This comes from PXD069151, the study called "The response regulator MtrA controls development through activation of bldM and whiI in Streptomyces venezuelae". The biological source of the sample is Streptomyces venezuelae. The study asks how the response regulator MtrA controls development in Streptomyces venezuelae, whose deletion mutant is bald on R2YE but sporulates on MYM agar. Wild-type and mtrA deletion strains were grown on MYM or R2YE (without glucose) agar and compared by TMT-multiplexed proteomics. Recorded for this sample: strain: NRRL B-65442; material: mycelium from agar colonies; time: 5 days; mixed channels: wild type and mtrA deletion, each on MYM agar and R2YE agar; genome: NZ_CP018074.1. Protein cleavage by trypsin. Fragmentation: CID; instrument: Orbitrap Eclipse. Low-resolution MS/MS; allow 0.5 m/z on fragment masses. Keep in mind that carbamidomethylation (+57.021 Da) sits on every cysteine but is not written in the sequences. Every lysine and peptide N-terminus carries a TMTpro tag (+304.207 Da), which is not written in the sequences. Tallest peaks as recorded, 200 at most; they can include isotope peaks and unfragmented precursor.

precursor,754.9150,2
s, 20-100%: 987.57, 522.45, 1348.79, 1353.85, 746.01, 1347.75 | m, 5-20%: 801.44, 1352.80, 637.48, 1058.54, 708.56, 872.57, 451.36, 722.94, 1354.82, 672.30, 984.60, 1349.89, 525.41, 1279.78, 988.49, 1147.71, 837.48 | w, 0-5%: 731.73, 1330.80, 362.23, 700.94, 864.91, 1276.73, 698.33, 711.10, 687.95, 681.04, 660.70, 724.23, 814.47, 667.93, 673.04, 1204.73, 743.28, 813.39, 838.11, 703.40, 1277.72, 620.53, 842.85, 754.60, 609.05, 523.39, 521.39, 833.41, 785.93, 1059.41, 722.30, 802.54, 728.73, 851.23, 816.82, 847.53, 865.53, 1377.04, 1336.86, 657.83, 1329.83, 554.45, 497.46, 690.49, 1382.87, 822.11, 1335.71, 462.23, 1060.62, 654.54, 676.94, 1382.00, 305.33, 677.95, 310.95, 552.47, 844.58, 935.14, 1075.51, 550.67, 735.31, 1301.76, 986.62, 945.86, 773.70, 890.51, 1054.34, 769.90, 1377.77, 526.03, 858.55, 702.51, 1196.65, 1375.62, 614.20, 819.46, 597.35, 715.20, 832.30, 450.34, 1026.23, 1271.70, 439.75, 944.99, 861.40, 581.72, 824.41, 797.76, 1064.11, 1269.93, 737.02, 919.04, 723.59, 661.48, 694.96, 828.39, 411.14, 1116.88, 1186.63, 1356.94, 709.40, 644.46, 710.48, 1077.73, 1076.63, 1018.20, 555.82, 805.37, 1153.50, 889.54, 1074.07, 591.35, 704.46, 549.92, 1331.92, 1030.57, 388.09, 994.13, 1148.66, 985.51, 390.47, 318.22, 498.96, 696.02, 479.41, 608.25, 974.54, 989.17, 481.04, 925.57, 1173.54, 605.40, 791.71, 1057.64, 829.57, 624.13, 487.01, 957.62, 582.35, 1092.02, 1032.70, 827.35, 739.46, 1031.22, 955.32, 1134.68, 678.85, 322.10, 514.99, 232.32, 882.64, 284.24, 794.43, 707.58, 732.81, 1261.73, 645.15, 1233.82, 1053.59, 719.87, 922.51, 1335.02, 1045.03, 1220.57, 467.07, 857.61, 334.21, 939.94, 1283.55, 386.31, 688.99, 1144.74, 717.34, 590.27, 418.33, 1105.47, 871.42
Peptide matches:
1. GYFEADAK 99%
Mods: only the fixed ones; Precursor mass error: -0.9 ppm; Intensity explained: 53%; Bonds covered: 7 of 7; From protein: Valine--tRNA ligase (valS, A0A5P2DHV2); Position in protein: 36-43
Annotation: 362.23 [b(1)], 451.36 [y(1)], 522.45 [y(2)], 523.39 [y(2) 13C], 525.41 [b(2)], 620.53 [y(3)-NH3], 637.48 [y(3)], 672.30 [b(3)], 708.56 [y(4)], 709.40 [y(4) 13C], 746.01 [precursor-H2O++], 801.44 [b(4)], 802.54 [b(4) 13C], 837.48 [y(5)], 872.57 [b(5)], 984.60 [y(6)], 985.51 [y(6) 13C], 987.57 [b(6)], 988.49 [b(6) 13C], 1058.54 [b(7)], 1059.41 [b(7) 13C], 1147.71 [y(7)], 1148.66 [y(7) 13C]